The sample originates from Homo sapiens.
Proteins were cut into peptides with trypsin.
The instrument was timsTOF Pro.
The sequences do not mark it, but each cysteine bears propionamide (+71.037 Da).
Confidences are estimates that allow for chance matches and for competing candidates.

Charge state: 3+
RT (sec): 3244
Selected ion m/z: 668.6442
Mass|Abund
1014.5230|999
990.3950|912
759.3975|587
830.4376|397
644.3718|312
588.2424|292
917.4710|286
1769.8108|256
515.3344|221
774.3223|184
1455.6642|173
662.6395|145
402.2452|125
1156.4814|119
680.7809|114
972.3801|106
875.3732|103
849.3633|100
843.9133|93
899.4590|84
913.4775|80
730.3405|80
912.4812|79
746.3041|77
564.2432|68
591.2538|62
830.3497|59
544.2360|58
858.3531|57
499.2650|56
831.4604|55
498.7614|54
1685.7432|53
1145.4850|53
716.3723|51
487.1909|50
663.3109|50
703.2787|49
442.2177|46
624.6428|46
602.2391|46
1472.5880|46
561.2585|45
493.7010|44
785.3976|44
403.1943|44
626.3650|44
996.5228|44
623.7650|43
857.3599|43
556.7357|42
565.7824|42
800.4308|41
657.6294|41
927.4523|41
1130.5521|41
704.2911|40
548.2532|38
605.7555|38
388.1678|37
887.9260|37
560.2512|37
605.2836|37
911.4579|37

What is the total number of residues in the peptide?
The peptide is 17 residues long.

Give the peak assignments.
1014.5230 -> y9+; 990.3950 -> b8+; 759.3975 -> y6+; 830.4376 -> y7+; 644.3718 -> y5+; 588.2424 -> b5+; 917.4710 -> y8+; 515.3344 -> y4+; 774.3223 -> b6+; 662.6395 -> precursor-H2O+++; 402.2452 -> y3+; 1156.4814 -> b10-H2O+; 680.7809 -> b12++; 972.3801 -> b8-H2O+; 875.3732 -> b7+; 899.4590 -> y8-H2O+; 544.2360 -> b9++; 499.2650 -> y9-H2O++ isotope; 498.7614 -> y9-H2O++; 487.1909 -> internal ADHY; 602.2391 -> internal DHYW; 626.3650 -> y5-H2O+; 996.5228 -> y9-H2O+; 857.3599 -> b7-H2O+; 560.2512 -> a5+

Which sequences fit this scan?
TADHYWTDPSADELVQR
Certainty: 0.99

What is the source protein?
Small G protein signaling modulator 2 (SGSM2, O43147), residues 188 to 204.

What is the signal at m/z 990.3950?
Ion b8+ is the peak at m/z 990.3950: the first 8 residues (TADHYWTD), charge 1+.

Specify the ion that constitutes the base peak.
Peak at m/z 1014.5230, assigned y9+: the last 9 residues (PSADELVQR), charge 1+.

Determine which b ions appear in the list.
b5, b6, b7, b8, b9 and b12.